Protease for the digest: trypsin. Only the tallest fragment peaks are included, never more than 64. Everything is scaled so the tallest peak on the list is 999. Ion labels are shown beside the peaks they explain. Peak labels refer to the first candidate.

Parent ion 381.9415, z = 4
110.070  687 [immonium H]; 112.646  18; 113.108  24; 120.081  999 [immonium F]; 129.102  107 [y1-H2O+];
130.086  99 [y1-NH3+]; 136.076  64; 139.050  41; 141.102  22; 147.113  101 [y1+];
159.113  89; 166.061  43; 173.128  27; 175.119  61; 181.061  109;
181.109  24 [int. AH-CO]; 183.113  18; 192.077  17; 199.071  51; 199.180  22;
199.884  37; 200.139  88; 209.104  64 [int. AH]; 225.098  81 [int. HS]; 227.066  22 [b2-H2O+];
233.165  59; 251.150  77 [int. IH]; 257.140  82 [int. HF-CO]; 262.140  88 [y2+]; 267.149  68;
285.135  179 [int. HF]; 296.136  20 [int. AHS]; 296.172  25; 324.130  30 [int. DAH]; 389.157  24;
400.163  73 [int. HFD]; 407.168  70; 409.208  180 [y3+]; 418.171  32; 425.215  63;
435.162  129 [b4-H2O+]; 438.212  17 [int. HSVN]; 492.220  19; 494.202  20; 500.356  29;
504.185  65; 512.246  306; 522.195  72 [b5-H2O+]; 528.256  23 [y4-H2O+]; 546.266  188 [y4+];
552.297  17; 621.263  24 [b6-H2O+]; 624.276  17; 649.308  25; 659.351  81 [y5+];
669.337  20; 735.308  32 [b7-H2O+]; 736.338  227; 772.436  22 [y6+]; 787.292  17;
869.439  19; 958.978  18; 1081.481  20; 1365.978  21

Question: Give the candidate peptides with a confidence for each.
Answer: EDAHSVNLIHFDK
How sure: confident, 99%

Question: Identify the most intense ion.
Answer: That peak, m/z 120.081, is immonium F: the immonium ion of phenylalanine.

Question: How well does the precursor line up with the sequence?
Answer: The expected m/z is 381.9415, making the error 0.0 ppm.

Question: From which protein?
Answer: Afg3-like protein 2 (M41 family) (A0A3Q0KS05), residues 479 to 491.

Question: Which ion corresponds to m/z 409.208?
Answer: The signal at m/z 409.208 is annotated y3+: the last 3 residues (FDK), charge 1+.